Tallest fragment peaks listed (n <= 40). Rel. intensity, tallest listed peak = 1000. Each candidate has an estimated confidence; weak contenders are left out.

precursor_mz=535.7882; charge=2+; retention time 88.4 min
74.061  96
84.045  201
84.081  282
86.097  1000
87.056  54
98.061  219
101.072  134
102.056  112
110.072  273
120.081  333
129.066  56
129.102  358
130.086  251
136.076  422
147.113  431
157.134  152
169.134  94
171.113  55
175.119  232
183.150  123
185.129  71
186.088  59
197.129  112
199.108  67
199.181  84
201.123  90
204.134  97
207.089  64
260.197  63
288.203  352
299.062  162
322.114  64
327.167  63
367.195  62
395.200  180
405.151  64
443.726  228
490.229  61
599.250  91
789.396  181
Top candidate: AIPPSMADLR
Posterior probability: 90%
Runners-up: n/a
PTMs: none
Formula: C46H79N13O14S
Theoretical neutral mass: 1069.5590 Da
Precursor error: +2.6 ppm
Explained intensity: 35%
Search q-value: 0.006
Taxon: Caenorhabditis elegans
Order taken from the database: A1-I2, P4-D8
Fragment matches: 175.119 [y1], 288.203 [y2], 789.396 [y7], 395.200 [y7++], 443.726 [y8++], 185.129 [b2], 157.134 [a2], 599.250 [int. PPSMAD], 86.097 [imm. L/I]

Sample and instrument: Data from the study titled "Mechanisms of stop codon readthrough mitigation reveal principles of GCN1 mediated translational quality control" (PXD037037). The study covers Caenorhabditis elegans and Homo sapiens. The peptides result from digestion with trypsin. Mass spectrometer Q Exactive HF, fragmentation HCD.